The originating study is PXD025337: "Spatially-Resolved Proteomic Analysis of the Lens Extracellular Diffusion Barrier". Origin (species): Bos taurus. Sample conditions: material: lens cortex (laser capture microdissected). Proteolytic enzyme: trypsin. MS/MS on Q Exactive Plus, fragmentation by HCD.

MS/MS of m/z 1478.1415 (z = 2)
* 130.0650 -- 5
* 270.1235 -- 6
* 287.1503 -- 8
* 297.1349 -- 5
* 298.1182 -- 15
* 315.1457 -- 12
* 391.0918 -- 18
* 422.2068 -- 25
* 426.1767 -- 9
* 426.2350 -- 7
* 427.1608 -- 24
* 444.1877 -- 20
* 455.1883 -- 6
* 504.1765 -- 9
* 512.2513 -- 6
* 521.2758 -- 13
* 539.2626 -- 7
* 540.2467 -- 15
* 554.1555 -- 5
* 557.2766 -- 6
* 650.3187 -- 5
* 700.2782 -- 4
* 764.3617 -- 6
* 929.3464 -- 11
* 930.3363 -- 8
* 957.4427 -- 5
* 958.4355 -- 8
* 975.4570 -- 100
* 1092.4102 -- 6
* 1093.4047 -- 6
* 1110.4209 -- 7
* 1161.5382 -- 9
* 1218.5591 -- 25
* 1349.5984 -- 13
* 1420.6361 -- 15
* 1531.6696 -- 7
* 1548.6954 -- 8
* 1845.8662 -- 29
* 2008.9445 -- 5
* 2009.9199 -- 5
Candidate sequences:
1) QWEIC(cam)DDYPSLQAMGWPNNEVGSMK, probability 0.99
Error: +0.4 ppm
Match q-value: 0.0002
Species: Bos taurus
Measured neutral mass: 2954.268 Da
Peak assignments:
y_4 422.2068
y_5 521.2758
y_6 650.3187
y_7 764.3617
y_9 975.4570
y_10 1161.5382
y_11 1218.5591
y_12 1349.5984
y_13 1420.6361
y_14 1548.6954
y_17 1845.8662
y_18 2008.9445
b_2 315.1457
b_3 444.1877
b_4 557.2766
b_8 1110.4209
y_9-H2O 957.4427
y_9-NH3 958.4355
y_14-NH3 1531.6696
b_2-H2O 297.1349
b_2-NH3 298.1182
b_3-H2O 426.1767
b_3-NH3 427.1608
b_4-H2O 539.2626
b_4-NH3 540.2467
b_5-NH3 700.2782
b_7-H2O 929.3464
b_7-NH3 930.3363
b_8-H2O 1092.4102
b_8-NH3 1093.4047
a_2 287.1503
internal C(cam)DD 391.0918
internal PSLQ 426.2350
internal PNNE 455.1883
internal IC(cam)DD 504.1765
internal C(cam)DDY 554.1555